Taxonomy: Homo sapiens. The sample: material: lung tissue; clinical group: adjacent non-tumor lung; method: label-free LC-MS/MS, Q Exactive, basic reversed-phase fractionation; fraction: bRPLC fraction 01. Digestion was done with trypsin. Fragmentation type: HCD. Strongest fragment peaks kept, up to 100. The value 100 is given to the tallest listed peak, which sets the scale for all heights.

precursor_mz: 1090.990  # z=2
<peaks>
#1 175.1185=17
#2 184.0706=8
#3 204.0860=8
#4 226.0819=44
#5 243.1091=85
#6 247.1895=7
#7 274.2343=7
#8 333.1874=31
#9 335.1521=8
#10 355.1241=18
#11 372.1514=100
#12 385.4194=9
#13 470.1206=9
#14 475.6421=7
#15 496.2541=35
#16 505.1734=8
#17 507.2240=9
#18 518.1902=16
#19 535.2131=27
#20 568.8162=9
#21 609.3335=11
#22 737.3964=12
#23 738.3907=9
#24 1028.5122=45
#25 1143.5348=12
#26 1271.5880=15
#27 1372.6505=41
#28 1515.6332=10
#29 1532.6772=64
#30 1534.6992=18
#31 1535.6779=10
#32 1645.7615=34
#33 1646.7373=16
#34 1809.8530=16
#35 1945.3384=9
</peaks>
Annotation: [(372.1514, "b3"), (243.1091, "b2"), (1532.6772, "y12"), (1028.5122, "y8"), (226.0819, "b2-17"), (1372.6505, "y11"), (496.2541, "y4"), (1645.7615, "y13"), (333.1874, "y3"), (535.2131, "b4"), (355.1241, "b3-17"), (175.1185, "y1"), (518.1902, "b4-17"), (1271.5880, "y10"), (737.3964, "y6"), (1143.5348, "y9"), (609.3335, "y5"), (1515.6332, "y12-17"), (505.1734, "C[Carbamidomethyl]TQD internal")]
Matches: {"NQEYIC[Carbamidomethyl]TQDYQQLYGTR at M+1": "90%"}
Calculated monoisotopic mass: 2178.9640 Da
From protein: Actin-binding LIM protein 3 (ABLIM3, O94929)
Protein's organism: Homo sapiens
Observed mass: 2179.965 Da (M+1 peak)